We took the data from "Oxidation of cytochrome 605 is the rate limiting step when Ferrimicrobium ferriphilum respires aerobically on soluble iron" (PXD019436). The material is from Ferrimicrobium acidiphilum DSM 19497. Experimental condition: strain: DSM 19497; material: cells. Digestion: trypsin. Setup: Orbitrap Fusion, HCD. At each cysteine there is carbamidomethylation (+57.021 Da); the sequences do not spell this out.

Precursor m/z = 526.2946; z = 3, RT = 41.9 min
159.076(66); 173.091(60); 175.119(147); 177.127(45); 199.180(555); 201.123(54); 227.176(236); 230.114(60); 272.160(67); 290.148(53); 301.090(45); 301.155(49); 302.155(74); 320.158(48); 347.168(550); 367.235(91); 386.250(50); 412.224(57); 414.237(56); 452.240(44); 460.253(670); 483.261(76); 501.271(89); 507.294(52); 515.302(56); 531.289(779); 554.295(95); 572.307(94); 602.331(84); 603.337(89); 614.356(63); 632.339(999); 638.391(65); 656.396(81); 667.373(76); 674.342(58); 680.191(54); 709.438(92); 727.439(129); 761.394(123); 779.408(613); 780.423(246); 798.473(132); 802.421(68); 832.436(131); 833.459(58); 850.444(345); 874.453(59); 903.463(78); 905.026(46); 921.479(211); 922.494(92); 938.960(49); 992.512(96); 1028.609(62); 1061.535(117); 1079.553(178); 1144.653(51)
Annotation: 175.119 (y(1)+), 290.148 (y(2)+), 347.168 (y(3)+), 460.253 (y(4)+), 531.289 (y(5)+), 632.339 (y(6)+), 779.408 (y(7)+), 850.444 (y(8)+), 921.479 (y(9)+), 992.512 (y(10)+), 1079.553 (y(11)+), 227.176 (b(2)+), 656.396 (b(7)+), 727.439 (b(8)+), 798.473 (b(9)+), 761.394 (y(7)-H2O+), 832.436 (y(8)-H2O+), 903.463 (y(9)-H2O+), 452.240 (y(9)-H2O++), 1061.535 (y(11)-H2O+), 367.235 (b(4)-H2O+), 638.391 (b(7)-H2O+), 709.438 (b(8)-H2O+), 199.180 (a(2)+), 159.076 (SA internal), 173.091 (TA internal), 201.123 (LS internal), 230.114 (SAA internal), 272.160 (LSA internal)
Suggested sequence: LLSAISAAAFTALGDR
Confidence: almost certain
Mods: none
Formula: C70H117N19O22
Theoretical neutral mass: 1575.8621 Da
Share of listed intensity explained: 77%
Backbone bonds with an ion: 12 of 15
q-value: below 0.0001
From protein: Phosphoribosylaminoimidazole-succinocarboxamide synthase (purC2, A0A0D8FVF3)
Location: 49-64
Observed mass: 1575.862 Da
Order not fixed by the main ion series: S3-I5